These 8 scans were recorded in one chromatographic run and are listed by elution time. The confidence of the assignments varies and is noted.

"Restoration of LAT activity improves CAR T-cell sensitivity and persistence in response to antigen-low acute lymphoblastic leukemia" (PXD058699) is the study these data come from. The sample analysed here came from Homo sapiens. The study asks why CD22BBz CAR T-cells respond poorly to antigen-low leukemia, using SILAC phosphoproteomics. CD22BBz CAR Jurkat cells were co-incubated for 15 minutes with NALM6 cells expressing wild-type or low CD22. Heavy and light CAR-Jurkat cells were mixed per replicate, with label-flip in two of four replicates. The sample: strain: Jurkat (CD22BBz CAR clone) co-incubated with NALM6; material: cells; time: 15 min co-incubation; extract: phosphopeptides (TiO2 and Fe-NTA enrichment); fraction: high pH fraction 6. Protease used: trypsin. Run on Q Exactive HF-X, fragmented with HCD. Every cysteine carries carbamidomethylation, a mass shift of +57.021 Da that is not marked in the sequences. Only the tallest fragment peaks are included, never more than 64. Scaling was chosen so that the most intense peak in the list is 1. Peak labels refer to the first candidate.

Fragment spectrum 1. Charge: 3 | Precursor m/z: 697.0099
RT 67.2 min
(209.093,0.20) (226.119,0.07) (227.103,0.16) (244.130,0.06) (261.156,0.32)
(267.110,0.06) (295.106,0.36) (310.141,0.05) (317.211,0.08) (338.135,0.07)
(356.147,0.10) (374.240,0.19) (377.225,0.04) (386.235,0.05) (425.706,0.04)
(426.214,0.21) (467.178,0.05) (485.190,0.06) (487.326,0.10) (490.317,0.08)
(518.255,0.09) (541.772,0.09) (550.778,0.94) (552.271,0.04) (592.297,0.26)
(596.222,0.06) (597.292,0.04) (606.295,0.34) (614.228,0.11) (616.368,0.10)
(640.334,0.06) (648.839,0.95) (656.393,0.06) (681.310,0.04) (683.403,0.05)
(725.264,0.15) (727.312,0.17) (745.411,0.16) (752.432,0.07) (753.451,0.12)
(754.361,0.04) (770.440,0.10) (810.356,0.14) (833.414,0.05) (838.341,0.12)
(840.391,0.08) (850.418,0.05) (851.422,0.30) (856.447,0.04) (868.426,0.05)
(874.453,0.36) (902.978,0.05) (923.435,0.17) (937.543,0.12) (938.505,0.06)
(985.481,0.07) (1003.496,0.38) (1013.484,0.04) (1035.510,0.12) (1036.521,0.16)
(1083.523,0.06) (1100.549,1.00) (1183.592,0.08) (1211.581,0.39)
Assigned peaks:
y(7)-98^2 377.225
y(7)^2 426.214
y(4) 490.317
y(9)^2 518.255
y(6)-98 656.393
y(7)-98 753.451
y(6) 754.361
y(7)-18 833.414
y(7) 851.422
y(17)-98^2 902.978
y(9) 1035.510
Putative peptide: VSPSK(+4)SPSLS(ph)PSPPS(ph)PLEK(+4) (very low, 20%); else VSPSK(+4)S(ph)PSLSPSPPS(ph)PLEK(+4) (very low, 20%); else VSPSK(+4)SPS(ph)LSPSPPS(ph)PLEK(+4) (very low, 20%); else VS(ph)PSK(+4)SPSLSPSPPS(ph)PLEK(+4) (very low, 10%); else something unlisted (very low, 30%)
These differ only in where the modification sits.
Precursor neutral mass: 2088.008 Da

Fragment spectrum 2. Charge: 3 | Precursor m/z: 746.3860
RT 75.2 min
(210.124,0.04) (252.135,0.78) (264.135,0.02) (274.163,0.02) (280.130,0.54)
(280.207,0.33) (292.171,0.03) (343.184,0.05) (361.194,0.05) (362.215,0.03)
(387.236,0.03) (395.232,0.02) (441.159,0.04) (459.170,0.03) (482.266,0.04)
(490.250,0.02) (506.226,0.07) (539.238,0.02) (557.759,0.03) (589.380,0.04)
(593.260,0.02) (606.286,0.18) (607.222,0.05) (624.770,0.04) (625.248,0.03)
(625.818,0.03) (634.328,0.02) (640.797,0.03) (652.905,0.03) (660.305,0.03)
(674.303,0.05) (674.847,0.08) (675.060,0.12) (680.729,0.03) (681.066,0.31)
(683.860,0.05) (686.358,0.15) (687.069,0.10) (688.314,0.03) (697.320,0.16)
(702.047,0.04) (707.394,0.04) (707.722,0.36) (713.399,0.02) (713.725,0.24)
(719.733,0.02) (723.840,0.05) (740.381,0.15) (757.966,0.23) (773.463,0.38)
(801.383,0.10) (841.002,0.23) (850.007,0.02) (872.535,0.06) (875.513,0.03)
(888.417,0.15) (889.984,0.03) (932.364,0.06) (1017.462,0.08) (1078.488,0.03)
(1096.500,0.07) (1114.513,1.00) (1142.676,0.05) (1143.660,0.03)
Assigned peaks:
b(2)-18 274.163
b(2) 292.171
b(3)-98 361.194
y(3)-17 362.215
y(7)^2 387.236
int. PSPL 395.232
b(3)-18 441.159
b(3) 459.170
b(8)-18^2 539.238
y(5) 589.380
b(10)-18^2 624.770
b(5)-98 625.248
b(11)-98^2 634.328
y(12)^2 652.905
b(11)-18^2 674.303
b(12)-98^2 683.860
precursor-98^3 713.725
b(12)-18^2 723.840
precursor-18^3 740.381
y(14)^2 757.966
y(7) 773.463
y(16)-98^2 841.002
y(8) 872.535
y(16)^2 889.984
y(11) 1142.676
Putative peptide: ER(+6)S(ph)PS(ph)PLR(+6)GNVVPSPLPTR(+6) (high, 90%)
Mods: a heavy SILAC label on R2, phosphorylation on S3, phosphorylation on S5, a heavy SILAC label on R8 and a heavy SILAC label on R19; Explained intensity: 27%; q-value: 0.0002; Precursor neutral mass: 2236.136 Da; Order taken from the database: E1-R2, P4-S5, P6-L7, G9-V11, P13-S14, P15-R19

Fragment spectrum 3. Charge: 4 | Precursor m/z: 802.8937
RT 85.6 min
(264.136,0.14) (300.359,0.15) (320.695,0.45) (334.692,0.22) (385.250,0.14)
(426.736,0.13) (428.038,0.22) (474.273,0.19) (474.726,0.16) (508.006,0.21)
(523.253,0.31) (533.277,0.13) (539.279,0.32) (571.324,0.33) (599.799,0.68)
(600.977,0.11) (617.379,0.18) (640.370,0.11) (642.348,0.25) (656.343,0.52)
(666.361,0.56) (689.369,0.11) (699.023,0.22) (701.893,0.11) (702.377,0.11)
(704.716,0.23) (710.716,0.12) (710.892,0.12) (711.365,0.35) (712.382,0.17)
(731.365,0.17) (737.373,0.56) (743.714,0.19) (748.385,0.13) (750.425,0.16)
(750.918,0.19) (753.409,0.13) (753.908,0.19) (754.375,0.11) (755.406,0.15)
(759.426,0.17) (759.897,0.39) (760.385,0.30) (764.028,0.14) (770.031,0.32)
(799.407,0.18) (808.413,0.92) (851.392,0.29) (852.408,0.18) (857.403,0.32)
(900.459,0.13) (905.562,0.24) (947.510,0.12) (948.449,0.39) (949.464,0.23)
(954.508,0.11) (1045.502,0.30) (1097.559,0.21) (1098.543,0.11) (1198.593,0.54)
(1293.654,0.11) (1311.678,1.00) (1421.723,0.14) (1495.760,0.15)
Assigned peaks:
y(3) 385.250
y(9)-98^2 474.273
y(8)^2 474.726
y(9)^2 523.253
b(9)-18^2 533.277
b(10)^2 599.799
b(11)^2 656.343
b(18)^3 666.361
y(13)-98^2 711.365
b(13)^2 748.385
y(7)-98 753.409
b(20)^3 754.375
y(14)-98^2 759.897
y(15)-98^2 808.413
y(7) 851.392
y(15)^2 857.403
y(17)-98^2 900.459
y(8) 948.449
b(8) 954.508
y(9) 1045.502
b(10) 1198.593
b(11)-18 1293.654
b(11) 1311.678
y(13)-98 1421.723
b(13) 1495.760
Putative peptide: VK(+4)EVHDELEDLPSPPPPLS(ph)PPPTTS(ph)PHK(+4) (moderate, 75%); else VK(+4)EVHDELEDLPSPPPPLS(ph)PPPTT(ph)SPHK(+4) (very low, 10%); else VK(+4)EVHDELEDLPSPPPPLS(ph)PPPT(ph)TSPHK(+4) (very low, 5%)
These differ only in where the modification sits.
Precursor neutral mass: 3207.546 Da

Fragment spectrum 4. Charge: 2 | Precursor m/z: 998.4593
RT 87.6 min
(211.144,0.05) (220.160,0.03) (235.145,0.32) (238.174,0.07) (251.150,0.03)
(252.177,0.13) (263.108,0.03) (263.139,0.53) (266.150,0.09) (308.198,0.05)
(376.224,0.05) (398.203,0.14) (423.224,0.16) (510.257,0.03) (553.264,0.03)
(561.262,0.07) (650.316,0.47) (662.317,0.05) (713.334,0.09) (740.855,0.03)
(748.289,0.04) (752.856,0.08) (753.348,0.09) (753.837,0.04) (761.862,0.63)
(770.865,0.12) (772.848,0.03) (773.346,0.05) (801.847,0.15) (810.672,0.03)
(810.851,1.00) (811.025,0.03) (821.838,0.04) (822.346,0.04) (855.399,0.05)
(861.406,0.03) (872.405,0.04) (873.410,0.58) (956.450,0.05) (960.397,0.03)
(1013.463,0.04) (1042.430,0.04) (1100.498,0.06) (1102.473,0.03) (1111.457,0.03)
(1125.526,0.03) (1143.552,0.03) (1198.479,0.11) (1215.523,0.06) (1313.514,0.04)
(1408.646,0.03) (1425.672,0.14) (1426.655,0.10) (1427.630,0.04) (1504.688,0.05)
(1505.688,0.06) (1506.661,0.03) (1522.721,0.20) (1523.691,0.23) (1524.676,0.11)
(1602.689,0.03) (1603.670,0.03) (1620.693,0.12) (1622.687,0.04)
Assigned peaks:
int. LP 211.144
y(2)-18 220.160
a(2) 235.145
y(2) 238.174
b(2) 263.139
int. LPP 308.198
b(3) 376.224
y(3) 398.203
int. PPLD 423.224
int. PPLDS 510.257
y(4) 561.262
y(5) 662.317
y(13)-98^2 713.334
y(14)-98^2 761.862
y(14)-18^2 801.847
y(14)^2 810.851
y(7)-18 855.399
y(7) 873.410
y(8)-98 956.450
y(9)-98 1013.463
y(10)-98 1100.498
y(9) 1111.457
y(10) 1198.479
y(11)-98 1215.523
y(11) 1313.514
y(13)-98 1425.672
y(14)-98 1522.721
y(14)-18 1602.689
y(14)-17 1603.670
y(14) 1620.693
Putative peptide: VYLPPLDSGT(ph)PNTYCSK(+4) (high, 95%)
Mods: phosphorylation on T10 and a SILAC label on K17; Explained intensity: 68%; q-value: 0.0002; Precursor neutral mass: 1994.904 Da; Order taken from the database: V1-Y2, P4-L6, G9-T10, P11-N12, S16-K17

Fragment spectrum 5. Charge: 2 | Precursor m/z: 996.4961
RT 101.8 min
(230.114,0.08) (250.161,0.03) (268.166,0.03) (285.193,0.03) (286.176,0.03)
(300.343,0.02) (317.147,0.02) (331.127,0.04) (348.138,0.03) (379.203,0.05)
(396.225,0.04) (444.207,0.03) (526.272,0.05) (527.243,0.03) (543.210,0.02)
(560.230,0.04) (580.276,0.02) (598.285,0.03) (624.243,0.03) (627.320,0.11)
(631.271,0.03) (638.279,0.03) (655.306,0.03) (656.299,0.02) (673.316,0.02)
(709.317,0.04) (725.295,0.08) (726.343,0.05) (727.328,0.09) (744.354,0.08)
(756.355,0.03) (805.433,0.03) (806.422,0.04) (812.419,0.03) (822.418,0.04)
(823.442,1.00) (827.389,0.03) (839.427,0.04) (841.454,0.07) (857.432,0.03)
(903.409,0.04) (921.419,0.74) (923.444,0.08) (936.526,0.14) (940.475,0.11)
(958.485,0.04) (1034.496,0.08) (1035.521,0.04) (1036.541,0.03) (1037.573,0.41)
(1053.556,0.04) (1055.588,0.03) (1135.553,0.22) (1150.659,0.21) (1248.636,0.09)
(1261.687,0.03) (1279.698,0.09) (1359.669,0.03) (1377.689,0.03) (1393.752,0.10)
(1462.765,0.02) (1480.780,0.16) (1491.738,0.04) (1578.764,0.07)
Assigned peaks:
int. TQ 230.114
y(2)-98 250.161
b(3)-18 268.166
b(3) 286.176
int. TQS 317.147
int. SNE 331.127
y(2) 348.138
y(3)-98 379.203
b(4)-18 396.225
int. SNEI 444.207
y(4)-98 526.272
b(6)-17 598.285
y(4) 624.243
y(5)-98 627.320
y(5) 725.295
b(7)-18 726.343
b(7)-17 727.328
b(7) 744.354
y(7)-98 823.442
b(8)-18 839.427
b(8) 857.432
y(7)-18 903.409
y(7) 921.419
y(8)-98 936.526
b(9)-18 940.475
b(9) 958.485
y(8) 1034.496
y(9)-98 1037.573
b(10)-18 1053.556
y(9) 1135.553
y(10)-98 1150.659
y(10) 1248.636
y(11)-98 1279.698
y(11)-18 1359.669
y(11) 1377.689
y(12)-98 1393.752
y(13)-98 1480.780
y(12) 1491.738
y(13) 1578.764
Putative peptide: LATQSNEITIPVTFES(ph)R(+6) (very high, 99%)
Mods: phosphorylation on S16 and a heavy SILAC label on R17; Explained intensity: 84%; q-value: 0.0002; Precursor neutral mass: 1990.978 Da; Order taken from the database: L1-T3, P11-V12, F14-E15, S16-R17

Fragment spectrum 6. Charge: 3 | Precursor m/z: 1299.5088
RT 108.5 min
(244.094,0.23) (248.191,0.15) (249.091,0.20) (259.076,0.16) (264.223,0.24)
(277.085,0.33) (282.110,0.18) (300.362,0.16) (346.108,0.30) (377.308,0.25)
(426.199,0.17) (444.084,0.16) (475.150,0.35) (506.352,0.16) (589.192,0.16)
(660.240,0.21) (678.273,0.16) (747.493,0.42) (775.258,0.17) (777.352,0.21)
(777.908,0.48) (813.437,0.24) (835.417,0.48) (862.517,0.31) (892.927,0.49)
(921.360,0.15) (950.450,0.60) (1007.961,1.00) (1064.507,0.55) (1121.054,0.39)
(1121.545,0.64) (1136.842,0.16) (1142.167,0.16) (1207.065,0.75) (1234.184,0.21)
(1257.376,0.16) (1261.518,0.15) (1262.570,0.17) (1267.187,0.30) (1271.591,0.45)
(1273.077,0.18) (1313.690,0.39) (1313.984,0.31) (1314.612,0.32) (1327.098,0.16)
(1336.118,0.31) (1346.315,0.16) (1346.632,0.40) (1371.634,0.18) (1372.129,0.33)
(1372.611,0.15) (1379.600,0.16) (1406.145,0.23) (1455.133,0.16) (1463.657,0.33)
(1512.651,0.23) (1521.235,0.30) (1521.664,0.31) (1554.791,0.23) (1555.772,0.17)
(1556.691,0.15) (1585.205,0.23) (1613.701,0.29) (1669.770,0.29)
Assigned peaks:
int. NE 244.094
a(2) 249.091
b(2)-18 259.076
y(2) 264.223
b(2) 277.085
b(3)-98 346.108
y(3) 377.308
b(3) 444.084
b(4)-98 475.150
y(4) 506.352
b(6)-98 589.192
b(7)-98 660.240
y(6) 747.493
b(8)-98 775.258
y(13)^2 777.908
y(14)^2 835.417
y(7) 862.517
y(15)^2 892.927
y(16)^2 950.450
y(17)^2 1007.961
y(18)^2 1064.507
y(19)^2 1121.054
y(21)^2 1207.065
b(12)-98 1257.376
y(22)^2 1271.591
y(23)-18^2 1327.098
y(23)^2 1336.118
y(24)^2 1371.634
y(24)^2 13C 1372.129
y(25)-98^2 1406.145
y(25)^2 1455.133
y(26)-98^2 1463.657
y(26)^2 1512.651
y(13) 1554.791
y(28)-98^2 1556.691
y(29)-98^2 1585.205
y(30)-98^2 1613.701
Putative peptide: M(ox)ES(ph)EGGADDS(ph)AEEGDLLDDDDNEDR(+6)GDDQLELIK(+4) (very high, 99%)
Mods: oxidation on M1, phosphorylation on S3, phosphorylation on S10, a heavy SILAC label on R25 and a SILAC label on K34; Explained intensity: 65%; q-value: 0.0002; Precursor neutral mass: 3895.505 Da; Order taken from the database: M1-E2, E4-D8, G14-D15, N22-D27, Q29-L30, I33-K34

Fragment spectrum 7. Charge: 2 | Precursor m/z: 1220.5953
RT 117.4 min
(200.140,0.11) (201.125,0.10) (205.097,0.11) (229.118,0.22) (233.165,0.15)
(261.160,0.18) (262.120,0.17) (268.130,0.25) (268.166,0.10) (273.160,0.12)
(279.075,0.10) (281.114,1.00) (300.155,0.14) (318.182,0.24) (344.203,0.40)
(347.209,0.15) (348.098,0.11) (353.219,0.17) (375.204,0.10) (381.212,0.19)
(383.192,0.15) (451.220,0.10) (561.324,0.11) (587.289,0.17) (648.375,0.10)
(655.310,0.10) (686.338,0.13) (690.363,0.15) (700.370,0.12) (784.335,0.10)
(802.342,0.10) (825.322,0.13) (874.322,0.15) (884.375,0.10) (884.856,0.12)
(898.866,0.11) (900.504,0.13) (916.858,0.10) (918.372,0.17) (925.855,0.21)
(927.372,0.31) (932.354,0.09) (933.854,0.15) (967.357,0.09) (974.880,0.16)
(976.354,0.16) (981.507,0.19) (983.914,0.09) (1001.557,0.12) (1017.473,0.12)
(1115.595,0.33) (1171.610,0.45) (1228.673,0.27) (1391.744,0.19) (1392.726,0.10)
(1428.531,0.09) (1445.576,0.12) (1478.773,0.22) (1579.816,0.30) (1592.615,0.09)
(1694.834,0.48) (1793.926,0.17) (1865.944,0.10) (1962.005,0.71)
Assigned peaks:
int. SL 201.125
b(3)-98 268.130
int. PAV 268.166
b(2) 279.075
y(2) 344.203
b(3)-18 348.098
b(4)-98 381.212
y(4) 587.289
b(7)-98 648.375
y(5) 700.370
y(7) 900.504
y(17)^2 981.507
y(8) 1001.557
y(9) 1115.595
precursor-98^2 1171.610
y(10) 1228.673
y(11) 1391.744
y(12) 1478.773
y(13) 1579.816
y(14) 1694.834
y(15) 1793.926
y(17) 1962.005
Putative peptide: T(ph)PSLPAVDTSYINTSLIQDYR(+6) (very high, 98%)
Mods: phosphorylation on T1 and a heavy SILAC label on R21; Explained intensity: 44%; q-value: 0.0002; Precursor neutral mass: 2439.176 Da; Order taken from the database: T1-P2, S3-L4, P5-A6, S15-L16, Q18-D19, Y20-R21

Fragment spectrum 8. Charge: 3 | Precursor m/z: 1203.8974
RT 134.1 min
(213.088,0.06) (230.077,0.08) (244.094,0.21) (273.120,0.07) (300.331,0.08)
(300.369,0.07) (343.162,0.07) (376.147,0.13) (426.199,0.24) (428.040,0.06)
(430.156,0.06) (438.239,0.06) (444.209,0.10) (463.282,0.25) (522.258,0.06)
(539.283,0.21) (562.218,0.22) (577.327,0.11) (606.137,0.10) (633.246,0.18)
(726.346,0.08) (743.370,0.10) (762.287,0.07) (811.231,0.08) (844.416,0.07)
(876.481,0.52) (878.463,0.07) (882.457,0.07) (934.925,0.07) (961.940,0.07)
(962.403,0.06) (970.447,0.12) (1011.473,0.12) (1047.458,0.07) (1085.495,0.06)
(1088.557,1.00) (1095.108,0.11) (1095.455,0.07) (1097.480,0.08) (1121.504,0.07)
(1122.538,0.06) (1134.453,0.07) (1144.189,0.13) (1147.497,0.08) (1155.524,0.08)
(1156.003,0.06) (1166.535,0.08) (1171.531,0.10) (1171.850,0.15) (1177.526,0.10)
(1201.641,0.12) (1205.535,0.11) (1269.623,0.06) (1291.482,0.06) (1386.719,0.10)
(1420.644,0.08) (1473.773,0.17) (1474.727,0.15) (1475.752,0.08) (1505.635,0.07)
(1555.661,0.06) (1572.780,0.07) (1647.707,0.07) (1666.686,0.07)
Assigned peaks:
int. SGQ 273.120
y(5) 463.282
y(6) 577.327
y(9) 876.481
b(7) 882.457
b(17)-98^2 934.925
b(18)-98^2 970.447
y(11) 1088.557
y(23)-98^2 1122.538
y(23)^2 1171.531
y(12) 1201.641
y(14) 1386.719
y(28)-17^2 1420.644
y(15) 1473.773
Putative peptide: YTLENK(+4)EEGSLS(ph)DTEADAVSGQLPDPTTNPSAGK(+4) (low, 50%); else YTLENK(+4)EEGSLSDT(ph)EADAVSGQLPDPTTNPSAGK(+4) (very low, 20%); else YTLENK(+4)EEGS(ph)LSDTEADAVSGQLPDPTTNPSAGK(+4) (very low, 15%)
These differ only in where the modification sits.
Precursor neutral mass: 3608.670 Da